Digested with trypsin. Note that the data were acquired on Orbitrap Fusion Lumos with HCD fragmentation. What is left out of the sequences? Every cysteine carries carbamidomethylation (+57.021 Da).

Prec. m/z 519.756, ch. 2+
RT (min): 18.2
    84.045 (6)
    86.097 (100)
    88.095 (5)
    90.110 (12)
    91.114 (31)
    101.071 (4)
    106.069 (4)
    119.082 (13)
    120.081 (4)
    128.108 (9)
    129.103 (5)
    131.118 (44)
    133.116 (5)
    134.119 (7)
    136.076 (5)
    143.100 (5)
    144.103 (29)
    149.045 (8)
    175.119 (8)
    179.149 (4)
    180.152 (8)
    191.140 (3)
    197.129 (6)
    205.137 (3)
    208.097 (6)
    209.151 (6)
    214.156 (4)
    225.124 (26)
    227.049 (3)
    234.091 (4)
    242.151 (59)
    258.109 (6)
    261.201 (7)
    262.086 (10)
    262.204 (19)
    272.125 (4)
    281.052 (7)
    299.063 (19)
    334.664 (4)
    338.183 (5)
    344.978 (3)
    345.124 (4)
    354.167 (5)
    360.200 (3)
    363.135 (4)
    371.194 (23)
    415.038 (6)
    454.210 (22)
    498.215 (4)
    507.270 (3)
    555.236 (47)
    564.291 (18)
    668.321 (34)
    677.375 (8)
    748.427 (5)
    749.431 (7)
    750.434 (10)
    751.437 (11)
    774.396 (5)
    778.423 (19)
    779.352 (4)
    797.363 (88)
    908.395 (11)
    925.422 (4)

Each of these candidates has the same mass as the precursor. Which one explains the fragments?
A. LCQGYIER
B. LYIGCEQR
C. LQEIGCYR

Select C (LQEIGCYR).

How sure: 99%
Annotation: 84.05 immonium E-H2O; 86.10 immonium L/I; 101.07 immonium Q; 136.08 immonium Y; 175.12 y1; 214.16 a2; 225.12 b2-NH3; 242.15 b2; 258.11 int. QE; 334.66 y5++; 338.18 y2; 354.17 b3-NH3; 371.19 b3; 454.21 y7-H2O++; 498.22 y3; 555.24 y4; 668.32 y5; 779.35 y6-H2O; 797.36 y6; 908.40 y7-NH3; 925.42 y7